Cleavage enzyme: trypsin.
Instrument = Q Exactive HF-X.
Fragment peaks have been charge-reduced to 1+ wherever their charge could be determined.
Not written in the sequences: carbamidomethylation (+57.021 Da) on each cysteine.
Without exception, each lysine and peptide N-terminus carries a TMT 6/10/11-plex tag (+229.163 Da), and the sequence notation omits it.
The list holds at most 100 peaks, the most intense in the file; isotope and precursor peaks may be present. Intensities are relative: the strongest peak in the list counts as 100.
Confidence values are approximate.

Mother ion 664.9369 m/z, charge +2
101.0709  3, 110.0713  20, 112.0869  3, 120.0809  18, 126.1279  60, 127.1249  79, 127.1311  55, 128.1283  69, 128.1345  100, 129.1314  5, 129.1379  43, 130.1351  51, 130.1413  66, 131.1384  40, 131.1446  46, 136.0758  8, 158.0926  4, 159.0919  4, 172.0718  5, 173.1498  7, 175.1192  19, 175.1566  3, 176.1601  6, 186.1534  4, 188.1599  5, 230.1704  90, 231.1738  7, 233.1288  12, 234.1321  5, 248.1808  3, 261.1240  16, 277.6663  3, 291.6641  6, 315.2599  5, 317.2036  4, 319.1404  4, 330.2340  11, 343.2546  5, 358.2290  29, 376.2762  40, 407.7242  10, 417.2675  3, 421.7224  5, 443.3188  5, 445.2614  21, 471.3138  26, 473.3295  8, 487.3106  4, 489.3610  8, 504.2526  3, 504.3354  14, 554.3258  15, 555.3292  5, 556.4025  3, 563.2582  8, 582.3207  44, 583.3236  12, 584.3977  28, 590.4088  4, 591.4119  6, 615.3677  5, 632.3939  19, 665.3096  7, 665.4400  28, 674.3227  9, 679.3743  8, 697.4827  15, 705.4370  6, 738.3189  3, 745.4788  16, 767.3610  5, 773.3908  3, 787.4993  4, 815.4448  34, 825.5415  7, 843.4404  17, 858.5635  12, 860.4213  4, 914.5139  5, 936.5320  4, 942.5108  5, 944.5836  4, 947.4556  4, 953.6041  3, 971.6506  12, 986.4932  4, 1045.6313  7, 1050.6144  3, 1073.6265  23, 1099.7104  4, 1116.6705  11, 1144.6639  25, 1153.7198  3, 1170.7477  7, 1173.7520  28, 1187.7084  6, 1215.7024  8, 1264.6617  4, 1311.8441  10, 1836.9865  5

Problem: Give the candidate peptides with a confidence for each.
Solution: QLLIQQK
Probability correct: 85%
Could also be: QLLLQQK, 10%
These differ only by I and L, which have the same mass.

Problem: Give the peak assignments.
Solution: immonium Q (101.0709), reporter (126.1279), reporter (127.1249), reporter (127.1311), reporter (128.1283), reporter (128.1345), reporter (129.1314), reporter (129.1379), reporter (130.1351), reporter (130.1413), reporter (131.1384), reporter (131.1446), tag ion (230.1704), tag ion isotope (231.1738), a1 (330.2340), b1 (358.2290), y1 (376.2762), a2 (443.3188), b2 (471.3138), y2-NH3 (487.3106), y2 (504.3354), a3 (556.4025), b3 (584.3977), y3-NH3 (615.3677), y3 (632.3939), b4 (697.4827), y4 (745.4788), b5 (825.5415), y5 (858.5635), b6 (953.6041), y6 (971.6506)

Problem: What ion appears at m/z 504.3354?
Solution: For m/z 504.3354, the assignment is y2: the last 2 residues (QK), charge 1+.

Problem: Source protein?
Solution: Early endosome antigen 1 (EEA1, Q15075), residues 1166 to 1172; number of other genes with the same peptide: 1.

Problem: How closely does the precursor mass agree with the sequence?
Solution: Theoretical m/z 664.9369; mass error -0.1 ppm.